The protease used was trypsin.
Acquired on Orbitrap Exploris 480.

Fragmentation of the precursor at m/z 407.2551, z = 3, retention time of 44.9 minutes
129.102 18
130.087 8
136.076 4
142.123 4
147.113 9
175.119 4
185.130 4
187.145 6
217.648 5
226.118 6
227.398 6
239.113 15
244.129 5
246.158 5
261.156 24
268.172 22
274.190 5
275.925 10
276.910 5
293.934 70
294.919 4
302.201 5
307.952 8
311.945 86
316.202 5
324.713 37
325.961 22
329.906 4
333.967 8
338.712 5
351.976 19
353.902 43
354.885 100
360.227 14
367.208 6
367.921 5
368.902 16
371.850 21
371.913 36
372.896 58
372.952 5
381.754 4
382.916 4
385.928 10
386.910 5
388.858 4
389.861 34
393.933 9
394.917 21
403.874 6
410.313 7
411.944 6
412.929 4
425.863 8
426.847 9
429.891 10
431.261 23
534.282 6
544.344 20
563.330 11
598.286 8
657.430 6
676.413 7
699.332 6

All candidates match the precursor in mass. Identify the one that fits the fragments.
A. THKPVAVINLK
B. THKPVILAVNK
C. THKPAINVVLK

Selected: B, THKPVILAVNK. Matching b and y ions: 5 for A, 11 for B and 3 for C.

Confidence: 99%
Fragment ions:
147.11: y1 +K
261.16: y2 +N
360.23: y3 +V
431.26: y4 +A
544.34: y5 +L
657.43: y6 +I
239.11: b2 +TH
367.21: b3 +K
563.33: b5 +PV
676.41: b6 +I
338.71: b6++
129.10: y1-H2O
130.09: y1-NH3
244.13: y2-NH3